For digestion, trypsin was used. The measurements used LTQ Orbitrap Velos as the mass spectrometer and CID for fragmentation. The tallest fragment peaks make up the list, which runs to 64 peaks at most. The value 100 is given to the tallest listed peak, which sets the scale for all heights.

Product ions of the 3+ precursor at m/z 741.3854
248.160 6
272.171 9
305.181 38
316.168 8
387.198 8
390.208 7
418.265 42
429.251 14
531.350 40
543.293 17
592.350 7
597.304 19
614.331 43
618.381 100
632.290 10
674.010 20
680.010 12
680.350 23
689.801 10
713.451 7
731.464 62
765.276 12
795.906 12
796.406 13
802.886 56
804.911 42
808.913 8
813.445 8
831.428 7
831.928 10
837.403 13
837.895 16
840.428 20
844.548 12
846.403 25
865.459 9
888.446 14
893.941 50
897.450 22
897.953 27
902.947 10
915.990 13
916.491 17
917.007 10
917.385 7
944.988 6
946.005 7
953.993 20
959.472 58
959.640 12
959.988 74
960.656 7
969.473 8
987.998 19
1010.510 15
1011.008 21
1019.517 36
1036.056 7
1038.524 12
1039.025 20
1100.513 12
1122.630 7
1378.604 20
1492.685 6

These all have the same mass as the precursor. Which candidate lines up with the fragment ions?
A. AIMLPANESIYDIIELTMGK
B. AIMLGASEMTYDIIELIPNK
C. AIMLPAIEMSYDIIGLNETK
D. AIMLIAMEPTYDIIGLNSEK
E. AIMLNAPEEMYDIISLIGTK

Candidate E, AIMLNAPEEMYDIISLIGTK.

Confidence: 99%
Peaks accounted for: 248.160 y2 | 305.181 y3 | 316.168 b3 | 418.265 y4 | 429.251 b4 | 531.350 y5 | 543.293 b5 | 597.304 b6-NH3 | 614.331 b6 | 618.381 y6 | 680.010 y18³⁺ | 680.350 y18³⁺ isotope | 713.451 y7-H2O | 731.464 y7 | 765.276 int(PEEMYD) | 795.906 y14-H2O²⁺ | 796.406 y14-NH3²⁺ | 804.911 y14²⁺ | 831.428 y15-H2O²⁺ | 831.928 y15-H2O²⁺ isotope | 840.428 b8 | 844.548 y8 | 888.446 y16-H2O²⁺ | 897.450 y16²⁺ | 897.953 y16²⁺ isotope | 944.988 y17-H2O²⁺ | 953.993 y17²⁺ | 969.473 b9 | 1010.510 y18-H2O²⁺ | 1011.008 y18-NH3²⁺ | 1019.517 y18²⁺ | 1100.513 b10 | 1122.630 y10 | 1378.604 b12